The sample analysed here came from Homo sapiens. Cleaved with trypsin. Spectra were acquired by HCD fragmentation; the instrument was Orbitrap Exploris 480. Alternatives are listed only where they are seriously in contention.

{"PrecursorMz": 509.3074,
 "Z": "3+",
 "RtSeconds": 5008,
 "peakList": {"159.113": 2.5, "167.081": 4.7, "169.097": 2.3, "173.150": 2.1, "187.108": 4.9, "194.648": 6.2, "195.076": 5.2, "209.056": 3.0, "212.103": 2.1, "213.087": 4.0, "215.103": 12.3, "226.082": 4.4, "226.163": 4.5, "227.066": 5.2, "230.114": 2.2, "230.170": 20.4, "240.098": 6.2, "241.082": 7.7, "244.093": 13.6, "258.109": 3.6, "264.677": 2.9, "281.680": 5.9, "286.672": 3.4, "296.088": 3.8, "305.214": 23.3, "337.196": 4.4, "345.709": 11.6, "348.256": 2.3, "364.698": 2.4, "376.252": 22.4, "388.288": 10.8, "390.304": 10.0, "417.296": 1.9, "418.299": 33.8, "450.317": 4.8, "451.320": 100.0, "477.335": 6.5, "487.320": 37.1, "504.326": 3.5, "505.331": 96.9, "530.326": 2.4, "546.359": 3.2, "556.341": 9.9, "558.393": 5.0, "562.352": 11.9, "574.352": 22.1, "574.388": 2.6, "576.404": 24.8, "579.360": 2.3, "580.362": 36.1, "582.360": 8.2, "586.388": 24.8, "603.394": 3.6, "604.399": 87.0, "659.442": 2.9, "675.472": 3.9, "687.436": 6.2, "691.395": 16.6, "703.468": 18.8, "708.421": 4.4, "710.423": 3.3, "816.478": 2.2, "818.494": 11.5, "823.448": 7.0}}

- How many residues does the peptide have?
  8 residues.

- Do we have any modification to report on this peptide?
  Yes, report a TMTpro tag on the N-terminus and a TMTpro tag on K8.

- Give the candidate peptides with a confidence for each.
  {"(+304.21)-LSVVDQEK(+304.21)": 0.99}

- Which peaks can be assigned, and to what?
  159.113 is internal-SV-28, 169.097 is internal-SV-18, 187.108 is internal-SV, 215.103 is internal-VD, 226.163 is y1(2+), 230.114 is internal-QE-28, 240.098 is internal-QE-18, 244.093 is internal-DQ, 258.109 is internal-QE, 281.680 is y2-18(2+), 305.214 is tag ion, 345.709 is y3-18(2+), 390.304 is a1, 418.299 is b1, 451.320 is y1, 477.335 is a2, 487.320 is b2-18, 505.331 is b2, 562.352 is y2-18, 576.404 is a3, 580.362 is y2, 586.388 is b3-18, 604.399 is b3, 675.472 is a4, 691.395 is y3-17, 703.468 is b4, 708.421 is y3, 818.494 is b5, 823.448 is y4

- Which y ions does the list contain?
  y1, y2, y3 and y4.

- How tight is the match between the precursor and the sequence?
  The expected m/z is 509.3076, making the error -0.3 ppm.

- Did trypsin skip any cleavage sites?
  Zero missed sites.

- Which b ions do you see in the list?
  b1, b2, b3, b4 and b5.